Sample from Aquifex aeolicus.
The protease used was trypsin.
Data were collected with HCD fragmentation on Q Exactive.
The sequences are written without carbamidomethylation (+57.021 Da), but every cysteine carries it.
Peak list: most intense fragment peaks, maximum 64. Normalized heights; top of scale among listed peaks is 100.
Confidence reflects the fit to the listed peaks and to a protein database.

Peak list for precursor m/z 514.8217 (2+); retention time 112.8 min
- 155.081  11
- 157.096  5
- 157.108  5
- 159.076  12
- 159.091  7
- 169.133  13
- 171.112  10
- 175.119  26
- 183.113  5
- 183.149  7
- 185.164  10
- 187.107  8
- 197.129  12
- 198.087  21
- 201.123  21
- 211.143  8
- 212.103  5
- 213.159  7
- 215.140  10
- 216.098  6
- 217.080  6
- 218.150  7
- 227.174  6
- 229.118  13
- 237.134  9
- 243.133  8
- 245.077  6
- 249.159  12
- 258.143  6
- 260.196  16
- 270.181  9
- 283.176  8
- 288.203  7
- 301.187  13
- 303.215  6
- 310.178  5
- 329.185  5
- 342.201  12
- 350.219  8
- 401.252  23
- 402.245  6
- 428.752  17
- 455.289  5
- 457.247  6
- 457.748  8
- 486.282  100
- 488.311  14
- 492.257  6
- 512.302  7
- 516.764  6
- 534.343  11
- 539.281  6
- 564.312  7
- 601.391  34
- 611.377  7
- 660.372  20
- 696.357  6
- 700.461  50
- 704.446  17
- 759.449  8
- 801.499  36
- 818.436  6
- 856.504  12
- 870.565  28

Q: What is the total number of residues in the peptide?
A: The peptide is 10 residues long.

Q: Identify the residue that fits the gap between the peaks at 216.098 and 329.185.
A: Difference 113.087, in line with leucine or isoleucine (L/I) (residue mass 113.084).

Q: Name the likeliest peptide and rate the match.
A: ASGLVLEVLK [99%]

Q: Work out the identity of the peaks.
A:
* 260.196 = y2
* 488.311 = y4
* 601.391 = y5
* 700.461 = y6
* 870.565 = y8
* 159.076 = b2
* 216.098 = b3
* 329.185 = b4
* 198.087 = b3-H2O
* 301.187 = a4
* 258.143 = internal SGL
* 270.181 = internal GLV
* 342.201 = internal VLE
* 455.289 = internal LVLE

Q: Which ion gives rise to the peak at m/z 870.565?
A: That peak, m/z 870.565, is y8: the last 8 residues (GLVLEVLK), charge 1+.

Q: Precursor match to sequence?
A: +1.1 ppm, based on a calculated m/z of 514.8211.

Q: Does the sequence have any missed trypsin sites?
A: The peptide contains none.

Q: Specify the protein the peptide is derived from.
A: PPM-type phosphatase domain-containing protein (aq_933, O67075), residues 65 to 74.